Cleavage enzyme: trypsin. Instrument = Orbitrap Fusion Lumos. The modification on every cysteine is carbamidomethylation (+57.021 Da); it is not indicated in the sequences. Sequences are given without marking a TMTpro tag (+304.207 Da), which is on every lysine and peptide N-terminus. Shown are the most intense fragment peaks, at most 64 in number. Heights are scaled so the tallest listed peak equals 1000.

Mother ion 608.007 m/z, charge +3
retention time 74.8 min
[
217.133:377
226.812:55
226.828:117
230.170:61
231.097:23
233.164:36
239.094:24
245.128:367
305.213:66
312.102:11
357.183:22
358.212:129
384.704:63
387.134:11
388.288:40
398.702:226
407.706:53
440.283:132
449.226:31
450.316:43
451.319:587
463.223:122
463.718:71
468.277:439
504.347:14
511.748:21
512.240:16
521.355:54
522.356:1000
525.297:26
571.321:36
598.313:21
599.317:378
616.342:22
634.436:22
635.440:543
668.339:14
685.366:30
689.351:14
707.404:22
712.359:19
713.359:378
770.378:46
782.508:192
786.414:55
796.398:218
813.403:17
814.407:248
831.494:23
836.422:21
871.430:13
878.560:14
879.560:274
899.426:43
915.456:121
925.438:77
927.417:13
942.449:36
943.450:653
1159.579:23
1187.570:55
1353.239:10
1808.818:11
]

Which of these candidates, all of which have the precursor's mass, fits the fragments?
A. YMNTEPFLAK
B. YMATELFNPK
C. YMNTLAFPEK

A fits best. The b and y ion matches total 12 for A, 3 for B and 5 for C.

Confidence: 0.99
What each peak is: 451.319 (y1), 522.356 (y2), 635.440 (y3), 782.508 (y4), 879.560 (y5), 440.283 (y5(2+)), 468.277 (b1), 599.317 (b2), 713.359 (b3), 814.407 (b4), 943.450 (b5), 1187.570 (b7), 504.347 (y2-H2O), 796.398 (b4-H2O), 925.438 (b5-H2O), 571.321 (a2), 685.366 (a3), 786.414 (a4), 915.456 (a5), 1159.579 (a7), 217.133 (internal PF-CO), 231.097 (internal TE), 245.128 (internal PF), 358.212 (internal PFL), 305.213 (intact tag)